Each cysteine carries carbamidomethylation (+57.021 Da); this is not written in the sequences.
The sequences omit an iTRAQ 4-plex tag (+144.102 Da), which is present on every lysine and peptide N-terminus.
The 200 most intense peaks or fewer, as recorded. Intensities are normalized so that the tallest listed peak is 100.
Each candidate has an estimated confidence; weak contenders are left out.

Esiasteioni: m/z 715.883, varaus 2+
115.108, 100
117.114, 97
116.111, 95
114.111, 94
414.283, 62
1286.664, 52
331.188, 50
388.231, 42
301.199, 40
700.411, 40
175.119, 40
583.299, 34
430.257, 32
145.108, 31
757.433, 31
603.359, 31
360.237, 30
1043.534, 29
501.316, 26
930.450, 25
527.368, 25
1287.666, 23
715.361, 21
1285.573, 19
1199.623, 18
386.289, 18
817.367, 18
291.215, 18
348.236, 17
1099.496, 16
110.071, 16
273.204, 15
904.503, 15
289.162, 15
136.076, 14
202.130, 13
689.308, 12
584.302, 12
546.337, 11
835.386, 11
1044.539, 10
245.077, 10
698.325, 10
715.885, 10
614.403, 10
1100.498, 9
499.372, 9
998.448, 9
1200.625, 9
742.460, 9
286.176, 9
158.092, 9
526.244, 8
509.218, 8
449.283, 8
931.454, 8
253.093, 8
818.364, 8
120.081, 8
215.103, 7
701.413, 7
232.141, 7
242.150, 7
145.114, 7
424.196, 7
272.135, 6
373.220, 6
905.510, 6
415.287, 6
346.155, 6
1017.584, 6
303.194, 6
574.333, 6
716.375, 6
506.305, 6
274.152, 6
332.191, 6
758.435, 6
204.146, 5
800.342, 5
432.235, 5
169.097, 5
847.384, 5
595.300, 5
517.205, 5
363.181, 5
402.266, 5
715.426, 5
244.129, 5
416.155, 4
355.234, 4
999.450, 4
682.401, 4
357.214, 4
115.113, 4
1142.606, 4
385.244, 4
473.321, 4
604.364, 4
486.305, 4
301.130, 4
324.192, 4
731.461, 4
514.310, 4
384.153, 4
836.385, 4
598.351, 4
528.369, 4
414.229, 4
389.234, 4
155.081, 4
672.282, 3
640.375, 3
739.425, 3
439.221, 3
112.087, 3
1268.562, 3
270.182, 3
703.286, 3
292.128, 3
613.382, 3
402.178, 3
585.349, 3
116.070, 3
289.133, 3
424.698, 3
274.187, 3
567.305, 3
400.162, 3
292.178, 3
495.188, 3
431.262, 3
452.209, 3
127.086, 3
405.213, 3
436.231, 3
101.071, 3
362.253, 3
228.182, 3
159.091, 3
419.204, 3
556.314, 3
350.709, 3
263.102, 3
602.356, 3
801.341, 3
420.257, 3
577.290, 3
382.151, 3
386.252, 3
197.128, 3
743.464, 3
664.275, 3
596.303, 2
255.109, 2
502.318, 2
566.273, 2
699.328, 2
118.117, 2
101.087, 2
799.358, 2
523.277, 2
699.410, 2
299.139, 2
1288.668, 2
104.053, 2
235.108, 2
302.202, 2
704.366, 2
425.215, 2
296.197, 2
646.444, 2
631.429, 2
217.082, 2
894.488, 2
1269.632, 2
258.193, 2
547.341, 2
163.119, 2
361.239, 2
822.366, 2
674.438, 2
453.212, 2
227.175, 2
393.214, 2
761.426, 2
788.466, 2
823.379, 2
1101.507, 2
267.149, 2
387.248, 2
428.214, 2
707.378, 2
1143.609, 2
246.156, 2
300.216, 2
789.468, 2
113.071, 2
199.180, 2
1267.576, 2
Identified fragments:
- 175.119: y1 +R
- 363.181: y3 +GM
- 526.244: y4 +Y
- 689.308: y5 +Y
- 817.367: y6 +Q
- 930.450: y7 +L
- 1043.534: y8 +L
- 1142.606: y9 +V
- 1199.623: y10 +G
- 232.141: b1 +S
- 289.162: b2 +G
- 388.231: b3 +V
- 501.316: b4 +L
- 614.403: b5 +L
- 742.460: b6 +Q
- 158.092: y1-NH3
- 289.133: y2-NH3
- 346.155: y3-NH3
- 509.218: y4-NH3
- 672.282: y5-NH3
- 800.342: y6-NH3
- 204.146: a1
- 360.237: a3
- 473.321: a4
- 715.885: parent^2
- 270.182: int(GVL)
- 355.234: int(LLQ)
- 384.153: int(YYG)
- 405.213: int(LQY)
- 101.071: immonium Q
- 104.053: immonium M
- 112.087: immonium R-NH3
- 136.076: immonium Y
- 145.108: intact tag
- 114.111: reporter
- 115.108: reporter
- 115.113: reporter
- 116.111: reporter
- 117.114: reporter
- 118.117: reporter M+1
- 361.239: a3 M+1
- 389.234: b3 M+1
- 502.318: b4 M+1
- 743.464: b6 M+1
- 801.341: y6-NH3 M+1
- 818.364: y6 M+1
- 931.454: y7 M+1
- 1044.539: y8 M+1
- 1143.609: y9 M+1
- 1200.625: y10 M+1
Putative peptide: SGVLLQYYGMR [99%]
PTMs: only the fixed ones
Elemental formula: C62[13C]3H103N16[15N]O17S
Monoisotopic mass: 1429.7510 Da
Share of listed intensity explained: 44%
Backbone bonds with an ion: 9 of 10
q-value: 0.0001
Peptide ends: one end was not made by the enzyme

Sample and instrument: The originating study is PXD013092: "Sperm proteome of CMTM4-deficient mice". The sample analysed here came from Mus musculus. The sample: material: sperm; itraq mix: Cmtm4 knockout and wild type. Cleaved with trypsin. Instrument | Q Exactive.